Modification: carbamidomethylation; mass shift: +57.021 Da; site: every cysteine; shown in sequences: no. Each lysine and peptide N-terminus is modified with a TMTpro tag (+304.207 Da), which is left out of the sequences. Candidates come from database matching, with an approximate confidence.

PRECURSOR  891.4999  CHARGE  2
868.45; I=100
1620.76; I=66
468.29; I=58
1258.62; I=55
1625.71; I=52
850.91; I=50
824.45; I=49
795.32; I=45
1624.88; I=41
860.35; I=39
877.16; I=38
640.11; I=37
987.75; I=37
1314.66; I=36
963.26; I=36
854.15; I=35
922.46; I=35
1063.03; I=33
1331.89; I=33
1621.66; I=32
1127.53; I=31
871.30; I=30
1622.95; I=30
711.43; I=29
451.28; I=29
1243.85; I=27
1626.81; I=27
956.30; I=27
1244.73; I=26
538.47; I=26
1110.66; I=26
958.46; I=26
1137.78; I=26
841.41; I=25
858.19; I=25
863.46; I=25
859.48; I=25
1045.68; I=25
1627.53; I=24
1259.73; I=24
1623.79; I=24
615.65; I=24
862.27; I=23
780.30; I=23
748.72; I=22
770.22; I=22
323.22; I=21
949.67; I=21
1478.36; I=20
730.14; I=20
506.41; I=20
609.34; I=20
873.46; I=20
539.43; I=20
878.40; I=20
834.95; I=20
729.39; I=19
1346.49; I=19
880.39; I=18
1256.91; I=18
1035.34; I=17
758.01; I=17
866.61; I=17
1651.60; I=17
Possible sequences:
1. YATALYS[Formyl]AASK (confidence 85%)
PTMs: formylation on S7 | Formula: C69[13C]14H130N14[15N]4O24 | Calculated mass: 1780.9856 Da | Mass error: -0.2 ppm | Backbone bonds with an ion: 9 of 10 | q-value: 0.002 | Organism: Mus musculus | Precursor neutral mass: 1780.985 Da
Marked peaks:
868.45; I=100 = unknown
1620.76; I=66 = unknown
468.29; I=58 = b1
1258.62; I=55 = unknown
1625.71; I=52 = unknown
850.91; I=50 = unknown
824.45; I=49 = b5
795.32; I=45 = y5
1624.88; I=41 = unknown
860.35; I=39 = unknown
877.16; I=38 = unknown
640.11; I=37 = b3
987.75; I=37 = b6
1314.66; I=36 = y10
963.26; I=36 = unknown
854.15; I=35 = unknown
922.46; I=35 = unknown
1063.03; I=33 = unknown
1331.89; I=33 = b10
1621.66; I=32 = unknown
1127.53; I=31 = unknown
871.30; I=30 = unknown
1622.95; I=30 = unknown
711.43; I=29 = b4
451.28; I=29 = y1
1243.85; I=27 = y9
1626.81; I=27 = unknown
956.30; I=27 = unknown
1244.73; I=26 = unknown
538.47; I=26 = y2
1110.66; I=26 = unknown
958.46; I=26 = y6
1137.78; I=26 = unknown
841.41; I=25 = unknown
858.19; I=25 = unknown
863.46; I=25 = unknown
859.48; I=25 = unknown
1045.68; I=25 = unknown
1627.53; I=24 = unknown
1259.73; I=24 = unknown
1623.79; I=24 = unknown
615.65; I=24 = unknown
862.27; I=23 = unknown
780.30; I=23 = unknown
748.72; I=22 = unknown
770.22; I=22 = unknown
323.22; I=21 = unknown
949.67; I=21 = unknown
1478.36; I=20 = unknown
730.14; I=20 = unknown
506.41; I=20 = unknown
609.34; I=20 = y3
873.46; I=20 = unknown
539.43; I=20 = unknown
878.40; I=20 = unknown
834.95; I=20 = unknown
729.39; I=19 = unknown
1346.49; I=19 = unknown
880.39; I=18 = unknown
1256.91; I=18 = unknown
1035.34; I=17 = unknown
758.01; I=17 = unknown
866.61; I=17 = unknown
1651.60; I=17 = unknown

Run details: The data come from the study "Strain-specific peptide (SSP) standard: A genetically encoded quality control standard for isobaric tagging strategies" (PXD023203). The sample material stems from Mus musculus. Sample conditions: material: liver; mixed channels: liver from 8 mouse strains (129S1/SvImJ, A/J, C57BL/6J, CAST/EiJ, NOD/ShiLtJ, NZO/HlLtJ, PWK/PhJ, WSB/EiJ). For digestion, trypsin was used. Fragmentation: CID; instrument: Orbitrap Eclipse. Fragment masses are of low resolution, good to about 0.5 m/z.